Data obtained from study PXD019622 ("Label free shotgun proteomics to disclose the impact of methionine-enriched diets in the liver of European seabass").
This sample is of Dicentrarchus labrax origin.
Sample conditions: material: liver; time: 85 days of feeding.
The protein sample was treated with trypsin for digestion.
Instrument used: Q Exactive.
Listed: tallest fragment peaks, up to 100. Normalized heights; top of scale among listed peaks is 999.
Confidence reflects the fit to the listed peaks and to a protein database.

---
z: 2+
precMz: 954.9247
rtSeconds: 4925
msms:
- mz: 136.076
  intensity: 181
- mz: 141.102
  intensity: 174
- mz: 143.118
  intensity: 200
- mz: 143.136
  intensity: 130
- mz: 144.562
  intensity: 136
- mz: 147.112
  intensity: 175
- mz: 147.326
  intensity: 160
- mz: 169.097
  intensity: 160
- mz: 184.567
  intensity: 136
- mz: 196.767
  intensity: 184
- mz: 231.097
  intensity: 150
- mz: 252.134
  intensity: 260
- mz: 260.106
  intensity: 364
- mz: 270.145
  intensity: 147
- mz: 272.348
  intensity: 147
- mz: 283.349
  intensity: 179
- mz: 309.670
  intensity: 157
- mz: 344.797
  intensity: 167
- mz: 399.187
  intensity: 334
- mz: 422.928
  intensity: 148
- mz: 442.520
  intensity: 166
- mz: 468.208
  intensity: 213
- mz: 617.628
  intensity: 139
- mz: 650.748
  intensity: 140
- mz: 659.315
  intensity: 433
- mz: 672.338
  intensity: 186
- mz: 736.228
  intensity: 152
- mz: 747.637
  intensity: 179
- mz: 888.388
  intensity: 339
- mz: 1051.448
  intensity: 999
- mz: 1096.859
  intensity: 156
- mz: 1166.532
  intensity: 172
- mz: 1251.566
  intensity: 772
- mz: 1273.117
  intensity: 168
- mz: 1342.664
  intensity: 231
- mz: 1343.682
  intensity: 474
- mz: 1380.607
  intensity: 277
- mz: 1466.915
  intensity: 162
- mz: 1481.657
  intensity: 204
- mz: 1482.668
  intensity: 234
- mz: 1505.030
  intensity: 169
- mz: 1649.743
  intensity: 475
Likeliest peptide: VC[Carbamidomethyl]PATESIYNDSFYSR
Reliability: 90%
Cleavages seen: 7 of 15 | Order not fixed by the main ion series: V1-C2, P3-A4, S7-I8, N10-D11, S12-R16
Peak assignments: 136.076 [immonium Y], 252.134 [PAT-H2O internal], 260.106 [b2], 270.145 [PAT internal], 399.187 [PATE internal], 659.315 [y5], 888.388 [y7], 1051.448 [y8], 1251.566 [y10], 1380.607 [y11], 1481.657 [y12], 1482.668 [y12 M+1], 1649.743 [y14]